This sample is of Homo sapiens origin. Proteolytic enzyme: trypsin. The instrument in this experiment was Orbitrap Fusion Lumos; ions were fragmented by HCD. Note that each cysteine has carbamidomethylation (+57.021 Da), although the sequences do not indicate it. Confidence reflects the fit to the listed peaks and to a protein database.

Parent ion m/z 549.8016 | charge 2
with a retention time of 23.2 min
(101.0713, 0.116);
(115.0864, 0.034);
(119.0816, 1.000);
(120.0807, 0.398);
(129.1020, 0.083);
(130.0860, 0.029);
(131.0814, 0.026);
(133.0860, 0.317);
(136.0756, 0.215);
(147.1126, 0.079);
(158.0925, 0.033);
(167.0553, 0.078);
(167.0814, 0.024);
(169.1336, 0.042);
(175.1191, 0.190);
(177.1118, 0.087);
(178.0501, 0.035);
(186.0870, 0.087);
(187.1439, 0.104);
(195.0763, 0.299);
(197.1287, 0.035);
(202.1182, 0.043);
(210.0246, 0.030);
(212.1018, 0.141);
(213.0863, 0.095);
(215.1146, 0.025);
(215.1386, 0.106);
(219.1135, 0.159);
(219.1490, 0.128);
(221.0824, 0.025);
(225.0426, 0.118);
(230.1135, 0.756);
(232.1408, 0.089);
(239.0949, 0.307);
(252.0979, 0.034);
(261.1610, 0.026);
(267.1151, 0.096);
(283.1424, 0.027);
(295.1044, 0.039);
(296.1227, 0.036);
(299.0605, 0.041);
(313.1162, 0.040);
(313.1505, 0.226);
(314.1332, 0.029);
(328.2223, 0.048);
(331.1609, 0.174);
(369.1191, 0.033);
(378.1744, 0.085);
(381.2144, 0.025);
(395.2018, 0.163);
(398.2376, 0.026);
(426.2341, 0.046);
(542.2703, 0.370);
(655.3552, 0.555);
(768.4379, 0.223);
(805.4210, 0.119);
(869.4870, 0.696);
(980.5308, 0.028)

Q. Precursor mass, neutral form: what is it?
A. 1097.589 Da = 2 × (m/z − 1.00728).

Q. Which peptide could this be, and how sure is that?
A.
#1 TQTILFYGR, 0.99

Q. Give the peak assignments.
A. 175.12 [y1]; 232.14 [y2]; 395.20 [y3]; 542.27 [y4]; 655.36 [y5]; 768.44 [y6]; 869.49 [y7]; 230.11 [b2]; 331.16 [b3]; 158.09 [y1-NH3]; 215.11 [y2-NH3]; 378.17 [y3-NH3]; 980.53 [y8-NH3]; 212.10 [b2-H2O]; 213.09 [b2-NH3]; 313.15 [b3-H2O]; 314.13 [b3-NH3]; 426.23 [b4-H2O]; 202.12 [a2]; 187.14 [internal TI-CO]; 197.13 [internal TI-H2O]; 215.14 [internal TI]; 261.16 [internal LF]; 328.22 [internal TIL]; 101.07 [immonium Q]; 120.08 [immonium F]; 136.08 [immonium Y]

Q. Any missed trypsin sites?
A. Count: 0.

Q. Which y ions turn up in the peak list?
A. y1, y2, y3, y4, y5, y6 and y7.

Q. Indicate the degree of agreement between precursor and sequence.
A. The m/z calculates to 549.8007, so the error is +1.5 ppm.

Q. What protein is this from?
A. Serpin B12 (SERPINB12, Q96P63), residues 393 to 401.